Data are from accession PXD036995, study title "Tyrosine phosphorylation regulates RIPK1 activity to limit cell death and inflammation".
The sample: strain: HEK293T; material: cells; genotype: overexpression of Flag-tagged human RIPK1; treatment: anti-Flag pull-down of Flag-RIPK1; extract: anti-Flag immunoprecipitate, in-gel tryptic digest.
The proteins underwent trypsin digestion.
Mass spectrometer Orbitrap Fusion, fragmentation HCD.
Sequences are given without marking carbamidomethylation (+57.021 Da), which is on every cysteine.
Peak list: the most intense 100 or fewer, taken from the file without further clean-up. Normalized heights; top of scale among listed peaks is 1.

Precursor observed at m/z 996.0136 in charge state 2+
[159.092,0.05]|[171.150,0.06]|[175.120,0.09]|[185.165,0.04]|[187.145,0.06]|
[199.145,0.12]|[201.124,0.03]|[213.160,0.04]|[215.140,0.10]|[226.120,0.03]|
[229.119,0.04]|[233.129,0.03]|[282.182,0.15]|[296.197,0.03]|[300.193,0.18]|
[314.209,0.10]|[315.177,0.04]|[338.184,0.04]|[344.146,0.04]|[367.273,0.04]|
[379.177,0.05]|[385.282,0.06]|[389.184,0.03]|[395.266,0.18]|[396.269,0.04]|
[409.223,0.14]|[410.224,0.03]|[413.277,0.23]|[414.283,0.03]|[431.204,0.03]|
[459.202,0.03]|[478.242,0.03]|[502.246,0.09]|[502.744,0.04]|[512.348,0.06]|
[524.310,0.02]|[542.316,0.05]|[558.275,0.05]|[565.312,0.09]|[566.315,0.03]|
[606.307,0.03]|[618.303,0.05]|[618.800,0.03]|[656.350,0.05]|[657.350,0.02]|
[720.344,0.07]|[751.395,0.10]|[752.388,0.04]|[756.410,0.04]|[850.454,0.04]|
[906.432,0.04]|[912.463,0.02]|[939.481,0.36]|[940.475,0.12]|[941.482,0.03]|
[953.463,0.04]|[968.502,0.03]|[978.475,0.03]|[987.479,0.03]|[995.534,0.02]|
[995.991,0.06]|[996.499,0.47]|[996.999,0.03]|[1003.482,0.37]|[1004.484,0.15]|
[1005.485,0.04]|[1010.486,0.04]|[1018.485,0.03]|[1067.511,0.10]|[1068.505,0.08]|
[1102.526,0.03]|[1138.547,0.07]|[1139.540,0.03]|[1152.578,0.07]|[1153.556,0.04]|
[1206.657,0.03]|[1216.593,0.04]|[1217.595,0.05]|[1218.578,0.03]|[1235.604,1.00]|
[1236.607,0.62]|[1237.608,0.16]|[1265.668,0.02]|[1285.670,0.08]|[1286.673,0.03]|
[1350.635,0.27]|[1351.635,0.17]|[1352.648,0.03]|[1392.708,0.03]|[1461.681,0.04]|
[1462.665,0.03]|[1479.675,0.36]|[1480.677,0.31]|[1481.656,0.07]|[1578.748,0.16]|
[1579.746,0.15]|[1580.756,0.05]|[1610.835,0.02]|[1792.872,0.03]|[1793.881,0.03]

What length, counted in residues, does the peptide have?
18 amino acid residues.

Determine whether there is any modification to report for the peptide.
Nope.

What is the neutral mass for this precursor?
1990.013 Da, which is the difference m/z − 1.00728 multiplied by 2.

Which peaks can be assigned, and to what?
y1: 175.120
y2: 338.184
y3: 409.223
y5: 565.312
y6: 751.395
y7: 850.454
y8: 1010.486
y9: 1067.511
y10: 1138.547
y11: 1235.604
y11^2: 618.303
y12: 1350.635
y13: 1479.675
y14: 1578.748
y16: 1792.872
b2: 199.145
b3: 300.193
b4: 413.277
b5: 512.348
b7: 756.410
y11-NH3: 1218.578
y13-H2O: 1461.681
y13-NH3: 1462.665
b3-H2O: 282.182
b4-H2O: 395.266
a2: 171.150
a4: 385.282
internal LV-CO: 185.165
internal TL-CO: 187.145
internal VT: 201.124
internal LV: 213.160
internal TL: 215.140
internal PAG: 226.120
internal VE: 229.119
internal VTL-H2O: 296.197
internal VTL: 314.209
internal VED: 344.146
Imm-W: 159.092
b4-H2O 13C: 396.269
y3 13C: 410.224
b4 13C: 414.283
y5 13C: 566.315
y11^2 13C: 618.800
y9 13C: 1068.505
y10 13C: 1139.540
y11 13C: 1236.607
y11 13C2: 1237.608
y12 13C: 1351.635
y12 13C2: 1352.648
y13 13C: 1480.677
y14 13C: 1579.746
y14 13C2: 1580.756
y16 13C: 1793.881

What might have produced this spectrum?
VVTLVEDPAGCVWGVAYR, probability 0.99

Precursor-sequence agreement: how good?
Theoretical m/z = 996.0064, thus error = +7.2 ppm.